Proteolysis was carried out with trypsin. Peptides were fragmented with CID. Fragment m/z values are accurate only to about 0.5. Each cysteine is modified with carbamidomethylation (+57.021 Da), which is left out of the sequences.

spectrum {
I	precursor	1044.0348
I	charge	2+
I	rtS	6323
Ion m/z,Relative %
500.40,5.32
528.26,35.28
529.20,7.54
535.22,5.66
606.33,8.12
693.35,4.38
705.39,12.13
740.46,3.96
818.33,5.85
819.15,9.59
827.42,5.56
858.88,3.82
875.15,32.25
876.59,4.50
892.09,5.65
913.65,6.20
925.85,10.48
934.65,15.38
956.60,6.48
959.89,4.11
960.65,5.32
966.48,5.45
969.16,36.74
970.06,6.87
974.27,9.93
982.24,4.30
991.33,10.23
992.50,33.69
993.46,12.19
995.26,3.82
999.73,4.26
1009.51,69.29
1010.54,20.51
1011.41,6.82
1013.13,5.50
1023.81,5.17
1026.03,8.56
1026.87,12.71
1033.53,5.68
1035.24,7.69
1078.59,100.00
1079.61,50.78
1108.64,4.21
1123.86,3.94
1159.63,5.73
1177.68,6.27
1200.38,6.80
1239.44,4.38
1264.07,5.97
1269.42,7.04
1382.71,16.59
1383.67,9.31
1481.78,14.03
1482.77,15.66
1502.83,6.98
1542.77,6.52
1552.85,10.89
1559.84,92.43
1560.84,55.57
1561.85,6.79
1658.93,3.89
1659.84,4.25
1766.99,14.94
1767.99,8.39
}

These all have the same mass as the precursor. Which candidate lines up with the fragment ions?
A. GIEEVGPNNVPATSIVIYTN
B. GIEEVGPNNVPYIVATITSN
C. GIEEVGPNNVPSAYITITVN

GIEEVGPNNVPYIVATITSN, listed as B. Matches among the b and y ions: 7 for A, 16 for B and 7 for C.

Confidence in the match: 99%
Peaks accounted for: 535.22 = y5+, 606.33 = y6+, 705.39 = y7+, 818.33 = y8+, 1078.59 = y10+, 1177.68 = y11+, 1502.83 = y14+, 1559.84 = y15+, 1658.93 = y16+, 528.26 = b5+, 1009.51 = b10+, 1382.71 = b13+, 1481.78 = b14+, 1552.85 = b15+, 1766.99 = b17+, 1159.63 = y11-H2O+, 1542.77 = y15-NH3+, 992.50 = b10-NH3+, 500.40 = a5+, 1035.24 = parent-H2O++, 529.20 = b5+ isotope, 993.46 = b10-NH3+ isotope, 1010.54 = b10+ isotope, 1079.61 = y10+ isotope, 1383.67 = b13+ isotope, 1482.77 = b14+ isotope, 1560.84 = y15+ isotope, 1659.84 = y16+ isotope, 1767.99 = b17+ isotope